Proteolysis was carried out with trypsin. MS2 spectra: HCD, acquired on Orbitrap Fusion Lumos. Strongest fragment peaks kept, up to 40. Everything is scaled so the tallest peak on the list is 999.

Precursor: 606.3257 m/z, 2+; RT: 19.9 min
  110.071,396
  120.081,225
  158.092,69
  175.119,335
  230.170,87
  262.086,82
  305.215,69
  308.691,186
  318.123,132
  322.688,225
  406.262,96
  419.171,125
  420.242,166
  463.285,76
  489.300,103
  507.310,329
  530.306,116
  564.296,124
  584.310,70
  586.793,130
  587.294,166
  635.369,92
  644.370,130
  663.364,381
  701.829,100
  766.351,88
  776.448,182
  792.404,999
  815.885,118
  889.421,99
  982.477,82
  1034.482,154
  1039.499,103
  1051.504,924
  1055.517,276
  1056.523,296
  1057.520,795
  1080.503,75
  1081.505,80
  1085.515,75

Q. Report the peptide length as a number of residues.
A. The peptide is 8 residues long.

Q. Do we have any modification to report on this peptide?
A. Yes, the peptide has a TMTpro tag on the N-terminus and carbamidomethylation on C7.

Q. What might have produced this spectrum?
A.
1. [TMTpro]-DSGVITC[Carbamidomethyl]R - 0.99

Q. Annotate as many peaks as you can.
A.
ion	m/z
y7	792.404
b4	663.364
y1	175.119
b5	776.448
b1	420.242
y2-NH3	318.123
y3-NH3	419.171
b3	564.296
a4	635.369
y1-NH3	158.092
cleaved tag	305.215

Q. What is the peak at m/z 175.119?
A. m/z 175.119, ion y1, the last residue (R), charge 1+.

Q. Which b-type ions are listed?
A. b1, b3, b4 and b5.

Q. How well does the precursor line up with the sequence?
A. Theory gives m/z 606.3223; the error is then +5.6 ppm.